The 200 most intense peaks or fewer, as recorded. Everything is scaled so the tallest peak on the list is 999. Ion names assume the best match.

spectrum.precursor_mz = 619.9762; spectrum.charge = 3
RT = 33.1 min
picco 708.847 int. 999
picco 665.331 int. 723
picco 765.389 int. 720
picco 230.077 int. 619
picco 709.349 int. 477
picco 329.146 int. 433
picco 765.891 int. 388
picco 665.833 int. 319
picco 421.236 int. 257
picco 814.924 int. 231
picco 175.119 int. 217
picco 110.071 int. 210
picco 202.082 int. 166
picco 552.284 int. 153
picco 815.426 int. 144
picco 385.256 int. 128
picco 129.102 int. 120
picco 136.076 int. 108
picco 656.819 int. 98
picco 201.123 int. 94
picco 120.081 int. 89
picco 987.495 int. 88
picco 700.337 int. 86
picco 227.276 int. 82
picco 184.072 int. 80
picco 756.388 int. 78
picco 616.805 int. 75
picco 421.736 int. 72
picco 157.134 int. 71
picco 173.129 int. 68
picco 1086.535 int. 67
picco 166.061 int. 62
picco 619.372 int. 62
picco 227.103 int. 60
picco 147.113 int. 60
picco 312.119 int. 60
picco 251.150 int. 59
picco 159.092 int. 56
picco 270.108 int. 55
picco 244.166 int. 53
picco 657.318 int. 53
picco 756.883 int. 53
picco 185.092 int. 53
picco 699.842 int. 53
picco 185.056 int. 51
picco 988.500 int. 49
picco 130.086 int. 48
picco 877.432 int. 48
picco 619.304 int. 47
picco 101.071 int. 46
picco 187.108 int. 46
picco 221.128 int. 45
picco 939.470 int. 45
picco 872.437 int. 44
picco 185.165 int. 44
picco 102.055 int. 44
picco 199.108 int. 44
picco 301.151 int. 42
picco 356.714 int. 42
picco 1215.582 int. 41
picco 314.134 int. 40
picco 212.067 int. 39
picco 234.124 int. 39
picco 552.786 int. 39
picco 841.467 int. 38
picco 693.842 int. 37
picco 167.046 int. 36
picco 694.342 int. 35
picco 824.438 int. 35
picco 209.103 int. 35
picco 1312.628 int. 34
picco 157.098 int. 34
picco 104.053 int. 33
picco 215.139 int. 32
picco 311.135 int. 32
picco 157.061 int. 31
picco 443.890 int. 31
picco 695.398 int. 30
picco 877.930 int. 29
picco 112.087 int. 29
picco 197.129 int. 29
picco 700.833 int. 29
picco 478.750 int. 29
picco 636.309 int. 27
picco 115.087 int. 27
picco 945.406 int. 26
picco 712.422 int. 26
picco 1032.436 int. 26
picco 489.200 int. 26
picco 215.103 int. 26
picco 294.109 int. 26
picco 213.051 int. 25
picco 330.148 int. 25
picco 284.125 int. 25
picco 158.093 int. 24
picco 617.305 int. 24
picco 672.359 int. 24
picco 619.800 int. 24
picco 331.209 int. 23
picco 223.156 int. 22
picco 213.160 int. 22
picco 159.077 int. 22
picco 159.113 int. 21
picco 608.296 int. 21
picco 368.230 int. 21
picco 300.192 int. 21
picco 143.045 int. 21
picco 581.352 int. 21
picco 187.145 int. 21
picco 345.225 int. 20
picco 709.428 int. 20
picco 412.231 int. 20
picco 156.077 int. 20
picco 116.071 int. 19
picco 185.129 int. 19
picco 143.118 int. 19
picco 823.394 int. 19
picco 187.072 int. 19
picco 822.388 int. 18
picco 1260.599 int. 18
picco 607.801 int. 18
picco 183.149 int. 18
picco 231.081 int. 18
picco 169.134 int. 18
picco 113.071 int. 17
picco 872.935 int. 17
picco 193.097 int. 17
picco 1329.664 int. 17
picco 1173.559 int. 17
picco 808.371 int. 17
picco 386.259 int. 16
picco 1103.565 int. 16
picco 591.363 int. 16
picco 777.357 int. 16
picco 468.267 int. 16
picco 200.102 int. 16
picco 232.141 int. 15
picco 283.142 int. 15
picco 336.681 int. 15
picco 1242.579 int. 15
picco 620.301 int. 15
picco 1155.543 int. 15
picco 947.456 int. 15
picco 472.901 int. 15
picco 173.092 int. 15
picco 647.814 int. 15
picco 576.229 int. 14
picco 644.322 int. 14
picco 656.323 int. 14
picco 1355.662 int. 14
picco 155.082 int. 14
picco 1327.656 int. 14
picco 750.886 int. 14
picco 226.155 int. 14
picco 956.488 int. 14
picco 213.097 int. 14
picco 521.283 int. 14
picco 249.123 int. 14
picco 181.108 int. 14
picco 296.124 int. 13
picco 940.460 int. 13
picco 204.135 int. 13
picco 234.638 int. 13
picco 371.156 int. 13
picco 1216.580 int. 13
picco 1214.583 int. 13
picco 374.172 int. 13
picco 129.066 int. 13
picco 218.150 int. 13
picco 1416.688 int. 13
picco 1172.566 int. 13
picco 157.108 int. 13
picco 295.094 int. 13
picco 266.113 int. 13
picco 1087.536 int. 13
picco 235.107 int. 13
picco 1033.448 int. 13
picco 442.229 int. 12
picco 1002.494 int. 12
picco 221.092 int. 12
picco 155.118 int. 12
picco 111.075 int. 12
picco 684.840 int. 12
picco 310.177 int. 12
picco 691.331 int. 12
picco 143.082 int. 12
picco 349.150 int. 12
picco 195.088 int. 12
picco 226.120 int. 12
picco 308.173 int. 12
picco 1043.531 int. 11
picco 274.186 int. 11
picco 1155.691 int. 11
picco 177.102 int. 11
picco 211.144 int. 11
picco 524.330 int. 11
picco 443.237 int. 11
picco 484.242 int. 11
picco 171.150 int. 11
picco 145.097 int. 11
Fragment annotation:
y1 +R: 175.119
y3 +PL: 385.256
y6 +NGR: 712.422
y6^2+: 356.714
y7 +E: 841.467
y7^2+: 421.236
y8 +D: 956.488
y8^2+: 478.750
y9 +F: 1103.565
y9^2+: 552.284
y10^2+ +E: 616.805
y11 +P: 1329.664
y11^2+: 665.331
y12 +S: 1416.688
y12^2+: 708.847
y13^2+ +I: 765.389
y14^2+ +V: 814.924
y15^2+ +D: 872.437
b2 +ND: 230.077
b3 +V: 329.146
b4 +I: 442.229
y1-H2O: 157.108
y1-NH3: 158.093
y3-NH3: 368.230
y4-NH3: 524.330
y5-NH3: 581.352
y6-NH3: 695.398
y7-NH3: 824.438
y7-H2O^2+: 412.231
y8-NH3: 939.470
y9-NH3: 1086.535
y10-H2O: 1214.583
y10-NH3: 1215.582
y10-H2O^2+: 607.801
y11-NH3: 1312.628
y11-H2O^2+: 656.323
y11-NH3^2+: 656.819
y12-H2O^2+: 699.842
y12-NH3^2+: 700.337
y13-H2O^2+: 756.388
b2-H2O: 212.067
b2-NH3: 213.051
b3-H2O: 311.135
b3-NH3: 312.119
a2: 202.082
a3: 301.151
internal-SP-CO: 157.098
internal-IS-CO: 173.129
internal-PL-CO: 183.149
internal-SP: 185.092
internal-VI-CO: 185.165
internal-DV-CO: 187.108
internal-PE-CO: 199.108
internal-IS: 201.123
internal-PL: 211.144
internal-VI: 213.160
internal-DV: 215.103
internal-PE: 227.103
internal-SPE-H2O: 296.124
internal-VIS: 300.192
internal-SPE: 314.134
internal-PEF: 374.172
internal-PEFD: 489.200
immonium E: 102.055
immonium R-NH3: 112.087
immonium F: 120.081
b2 iso1: 231.081
b3 iso1: 330.148
y3 iso1: 386.259
y7^2+ iso1: 421.736
y9^2+ iso1: 552.786
y10^2+ iso1: 617.305
y11-NH3^2+ iso1: 657.318
y11^2+ iso1: 665.833
y12-NH3^2+ iso1: 700.833
y12^2+ iso1: 709.349
y13^2+ iso1: 765.891
y14^2+ iso1: 815.426
y15^2+ iso1: 872.935
y9-NH3 iso1: 1087.536
y10-NH3 iso1: 1216.580
Sequence: NDVISPEFDENGRPLR
Confidence: 99%
Modifications: none; Molecular formula: C79H124N24O28; Error: +2.7 ppm; Backbone bonds with an ion: 12 of 15; Precursor neutral mass: 1856.907 Da; Order not shown by the fragments: N11-R13, P14-L15

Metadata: Digested with trypsin. Method used for fragmentation: HCD.